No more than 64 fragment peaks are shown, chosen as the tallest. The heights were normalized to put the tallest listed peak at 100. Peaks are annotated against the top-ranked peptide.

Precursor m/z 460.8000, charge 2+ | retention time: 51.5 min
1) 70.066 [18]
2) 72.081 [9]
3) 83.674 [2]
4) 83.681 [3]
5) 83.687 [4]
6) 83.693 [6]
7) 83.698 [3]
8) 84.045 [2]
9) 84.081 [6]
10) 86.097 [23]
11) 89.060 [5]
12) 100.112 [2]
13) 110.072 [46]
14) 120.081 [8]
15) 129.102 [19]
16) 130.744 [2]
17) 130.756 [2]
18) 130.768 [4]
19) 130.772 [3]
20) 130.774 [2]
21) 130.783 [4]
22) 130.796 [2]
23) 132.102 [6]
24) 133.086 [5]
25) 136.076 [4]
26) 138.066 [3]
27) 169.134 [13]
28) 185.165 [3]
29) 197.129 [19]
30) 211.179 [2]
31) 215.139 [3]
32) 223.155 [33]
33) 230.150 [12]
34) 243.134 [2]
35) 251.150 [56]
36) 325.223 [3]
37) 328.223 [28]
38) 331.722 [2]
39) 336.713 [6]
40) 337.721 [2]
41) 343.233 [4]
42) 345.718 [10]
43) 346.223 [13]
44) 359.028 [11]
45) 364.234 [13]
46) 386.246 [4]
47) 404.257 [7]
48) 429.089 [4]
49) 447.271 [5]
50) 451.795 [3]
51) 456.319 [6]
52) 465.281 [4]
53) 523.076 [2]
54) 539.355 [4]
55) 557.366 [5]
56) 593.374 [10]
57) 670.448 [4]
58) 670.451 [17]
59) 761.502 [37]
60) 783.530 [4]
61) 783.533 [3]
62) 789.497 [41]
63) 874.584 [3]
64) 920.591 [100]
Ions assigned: prec+ 920.591, b2+ 251.150, H immonium 110.072, b7+ 789.497, a7+ 761.502, a2+ 223.155, y3+ 328.223, L/I immonium 86.097, int PV 197.129, P immonium 70.066, y6+ 670.451, b3-H2O+ 346.223, int PV-CO 169.134, b3+ 364.234, int TK 230.150, b6++ 345.718, b5+ 593.374, V immonium 72.081, K-NH3 immonium 84.081, b6-H2O++ 336.713, y1+ 132.102, y4+ 456.319, y5+ 557.366, b4-H2O+ 447.271, b4+ 465.281, int ITK 343.233, b7-H2O++ 386.246, y5-H2O+ 539.355, int KPV 325.223, int IT 215.139, prec-H2O++ 451.795, y7+ 783.533
Leading candidate: HLITKPVL
Certainty: almost certain, 99%
Mods: none; Formula: C44H77N11O10; Backbone bonds with an ion: 7 of 7; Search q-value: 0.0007; Protein match: Bifunctional glutamate/proline--tRNA ligase (EPRS1, P07814); Measured neutral mass: 919.585 Da; Order taken from the database: none

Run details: The sample material stems from Homo sapiens. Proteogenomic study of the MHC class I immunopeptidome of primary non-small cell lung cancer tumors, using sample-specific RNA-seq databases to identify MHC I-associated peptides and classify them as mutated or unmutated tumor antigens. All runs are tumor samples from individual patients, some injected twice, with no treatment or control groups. No enzymatic digestion preceded the measurement of these peptides. Spectra were acquired on orbitrap.